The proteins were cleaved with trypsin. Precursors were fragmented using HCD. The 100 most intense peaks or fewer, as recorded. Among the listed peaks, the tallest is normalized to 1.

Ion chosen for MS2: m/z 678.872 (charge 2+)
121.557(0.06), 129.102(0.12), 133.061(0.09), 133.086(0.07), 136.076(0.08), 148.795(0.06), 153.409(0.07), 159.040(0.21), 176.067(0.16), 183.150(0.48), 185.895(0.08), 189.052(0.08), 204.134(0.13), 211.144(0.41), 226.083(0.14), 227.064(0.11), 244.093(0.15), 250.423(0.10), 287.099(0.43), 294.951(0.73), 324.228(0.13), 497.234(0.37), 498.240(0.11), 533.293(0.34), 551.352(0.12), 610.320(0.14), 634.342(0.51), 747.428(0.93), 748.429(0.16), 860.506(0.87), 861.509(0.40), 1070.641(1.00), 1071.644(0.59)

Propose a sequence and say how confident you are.
* (+43.01)-DQPIILTSELGK - 99%

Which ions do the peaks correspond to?
204.134  y2
533.293  y5
634.342  y6
747.428  y7
860.506  y8
1070.641  y10
159.040  b1
287.099  b2
497.234  b4
610.320  b5
129.102  y1-H2O
183.150  int PI-CO
211.144  int PI
324.228  int PII
498.240  b4 isotope
748.429  y7 isotope
861.509  y8 isotope
1071.644  y10 isotope

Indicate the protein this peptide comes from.
Interleukin-36 gamma (IL36G, Q9NZH8), residues 146 to 157.

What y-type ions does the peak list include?
y2, y5, y6, y7, y8 and y10.

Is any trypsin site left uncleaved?
Missed cleavages: none.